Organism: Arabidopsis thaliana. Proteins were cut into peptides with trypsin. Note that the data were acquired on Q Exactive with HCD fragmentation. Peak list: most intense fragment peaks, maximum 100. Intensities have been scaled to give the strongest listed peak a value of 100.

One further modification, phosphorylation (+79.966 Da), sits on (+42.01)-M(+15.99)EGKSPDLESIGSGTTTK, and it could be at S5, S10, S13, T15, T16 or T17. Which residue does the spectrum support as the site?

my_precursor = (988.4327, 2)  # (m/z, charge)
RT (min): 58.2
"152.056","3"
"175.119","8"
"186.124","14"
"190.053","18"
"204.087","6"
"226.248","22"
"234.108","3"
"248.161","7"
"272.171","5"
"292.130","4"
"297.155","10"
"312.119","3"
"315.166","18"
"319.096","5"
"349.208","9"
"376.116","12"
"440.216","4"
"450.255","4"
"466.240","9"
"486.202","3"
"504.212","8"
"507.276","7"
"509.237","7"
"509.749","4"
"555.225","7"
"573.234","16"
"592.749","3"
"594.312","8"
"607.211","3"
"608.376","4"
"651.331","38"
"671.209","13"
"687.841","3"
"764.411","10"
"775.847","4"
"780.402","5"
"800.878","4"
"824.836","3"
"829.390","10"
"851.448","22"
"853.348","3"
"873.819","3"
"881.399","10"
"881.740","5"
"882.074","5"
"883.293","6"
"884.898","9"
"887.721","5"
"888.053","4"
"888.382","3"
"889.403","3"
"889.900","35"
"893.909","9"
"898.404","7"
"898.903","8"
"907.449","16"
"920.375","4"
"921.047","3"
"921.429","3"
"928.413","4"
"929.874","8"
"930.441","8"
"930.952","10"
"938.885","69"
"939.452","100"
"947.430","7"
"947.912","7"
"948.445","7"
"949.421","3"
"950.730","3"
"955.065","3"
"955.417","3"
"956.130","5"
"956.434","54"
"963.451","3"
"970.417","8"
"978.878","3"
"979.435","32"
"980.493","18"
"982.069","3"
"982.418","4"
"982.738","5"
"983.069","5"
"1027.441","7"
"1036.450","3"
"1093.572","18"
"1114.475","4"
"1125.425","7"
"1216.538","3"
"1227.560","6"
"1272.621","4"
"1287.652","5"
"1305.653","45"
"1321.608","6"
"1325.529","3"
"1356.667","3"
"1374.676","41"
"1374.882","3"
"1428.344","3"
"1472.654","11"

The site is S5, and the peptide is written (+42.01)-M(+15.99)EGKS(+79.97)PDLESIGSGTTTK. On the basis of y9 at 851.448, y11 at 1093.572 and y13 at 1305.653, the site that fits is S5, not S10. y7 at 651.331, y9 at 851.448 and y13 at 1305.653 can be explained by S5 but not by S13. The site that agrees with y7 at 651.331, y9 at 851.448 and y13 at 1305.653 is S5 and not T15.

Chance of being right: 99%
Fragment ions: 939.45 (precursor-H3PO4++); 956.43 (precursor-CH4SO++); 1305.65 (y13); 1374.68 (y14-H3PO4); 651.33 (y7); 979.44 (precursor-H2O++); 851.45 (y9); 1093.57 (y11); 190.05 (b1); 315.17 (int. EGK); 980.49 (y10); 573.23 (b5-H3PO4); 186.12 (int. GK); 671.21 (b5); 376.12 (b3); 1472.65 (y14); 297.16 (int. EGK-H2O); 829.39 (y16++); 764.41 (y8); 884.90 (y17-H2O++); 349.21 (y3); 893.91 (y17++); 504.21 (b4); 594.31 (y6); 507.28 (y5); 248.16 (y2); 1027.44 (b9-H3PO4); 1125.43 (b9); 898.40 (b8-H3PO4); 883.29 (b7); 1227.56 (b11-H3PO4); 780.40 (y16-H3PO4++); 319.10 (b2); 1287.65 (y13-H2O); 440.22 (b4-CH4SO); 450.26 (y4); 1114.48 (b10-H3PO4); 800.88 (y15++); 1325.53 (b11); 312.12 (b3-CH4SO); 486.20 (b4-H2O); 607.21 (b5-CH4SO); 687.84 (y14-H3PO4++)